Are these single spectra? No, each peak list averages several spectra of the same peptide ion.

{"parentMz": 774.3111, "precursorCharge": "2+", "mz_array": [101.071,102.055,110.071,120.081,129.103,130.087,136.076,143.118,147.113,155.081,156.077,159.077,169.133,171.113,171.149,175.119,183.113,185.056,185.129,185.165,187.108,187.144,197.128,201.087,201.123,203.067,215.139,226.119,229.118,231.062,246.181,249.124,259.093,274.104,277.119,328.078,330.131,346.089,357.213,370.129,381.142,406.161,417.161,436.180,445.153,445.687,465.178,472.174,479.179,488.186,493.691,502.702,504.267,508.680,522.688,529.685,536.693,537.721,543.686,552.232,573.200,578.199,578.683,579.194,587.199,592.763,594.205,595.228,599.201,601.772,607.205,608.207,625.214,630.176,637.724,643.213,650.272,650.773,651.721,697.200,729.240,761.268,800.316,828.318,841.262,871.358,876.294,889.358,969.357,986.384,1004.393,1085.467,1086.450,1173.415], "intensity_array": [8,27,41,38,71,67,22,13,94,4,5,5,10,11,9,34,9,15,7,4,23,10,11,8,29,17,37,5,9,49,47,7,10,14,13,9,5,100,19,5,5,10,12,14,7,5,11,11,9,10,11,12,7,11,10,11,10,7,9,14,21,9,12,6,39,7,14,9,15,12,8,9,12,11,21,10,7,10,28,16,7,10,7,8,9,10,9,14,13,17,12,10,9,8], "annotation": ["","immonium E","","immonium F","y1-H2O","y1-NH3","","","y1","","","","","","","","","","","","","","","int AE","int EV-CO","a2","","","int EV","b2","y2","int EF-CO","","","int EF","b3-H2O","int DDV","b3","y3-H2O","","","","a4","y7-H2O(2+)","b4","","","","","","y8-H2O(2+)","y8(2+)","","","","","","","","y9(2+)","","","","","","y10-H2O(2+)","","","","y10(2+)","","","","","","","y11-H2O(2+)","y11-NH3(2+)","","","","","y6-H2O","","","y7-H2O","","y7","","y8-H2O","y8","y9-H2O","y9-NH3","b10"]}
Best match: DDDVVDAEFEEVK with a potassium ion in place of a proton (+37.956 Da); the site is not settled
Confidence: 99%
Source protein: Chaperone protein DnaK (dnaK, P0A6Y8)
Position in protein: 623-635
Species: Escherichia coli

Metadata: Origin (species): Escherichia coli. Fragmentation was carried out by HCD.